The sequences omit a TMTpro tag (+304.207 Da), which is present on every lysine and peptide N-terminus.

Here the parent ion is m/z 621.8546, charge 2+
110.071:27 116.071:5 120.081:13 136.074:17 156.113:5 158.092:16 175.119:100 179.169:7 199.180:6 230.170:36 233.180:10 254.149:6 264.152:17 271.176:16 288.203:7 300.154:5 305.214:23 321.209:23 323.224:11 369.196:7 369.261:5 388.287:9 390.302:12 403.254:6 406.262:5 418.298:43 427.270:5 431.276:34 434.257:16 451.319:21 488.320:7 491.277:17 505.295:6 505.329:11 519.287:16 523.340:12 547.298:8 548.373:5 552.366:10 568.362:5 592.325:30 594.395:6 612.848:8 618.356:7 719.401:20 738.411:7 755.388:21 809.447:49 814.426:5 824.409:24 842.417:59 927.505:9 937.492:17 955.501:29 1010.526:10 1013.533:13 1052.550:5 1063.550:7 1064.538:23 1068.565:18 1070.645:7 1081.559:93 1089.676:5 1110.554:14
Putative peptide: EASYSLIR - firm, 99%
Formula: C49[13C]7H92N12[15N]2O17
Mass error: +0.5 ppm
Matched intensity: 43%
Neutral mass: 1241.695 Da
Residues the ladder does not order: none
Ions assigned:
y1: 175.119
b5: 842.417
y7: 809.447
b3: 592.325
b6: 955.501
b5-H2O: 824.409
intact tag: 305.214
b4: 755.388
immonium Y: 136.074
b6-H2O: 937.492
y1-NH3: 158.092
y2-NH3: 271.176
b1: 434.257
a6: 927.505
prec-H2O++: 612.848
y4: 488.320
y2: 288.203
y6: 738.411
b2: 505.295
a1: 406.262
a5: 814.426

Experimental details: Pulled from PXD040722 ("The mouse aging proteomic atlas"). Sample: Mus musculus. Conditions of this sample: strain: C57BL/6J; genotype: wild type; mixed in run: ages 6, 15, 24 and 30 months. The enzyme used for digestion was trypsin. Acquisition instrument: Orbitrap Fusion Lumos.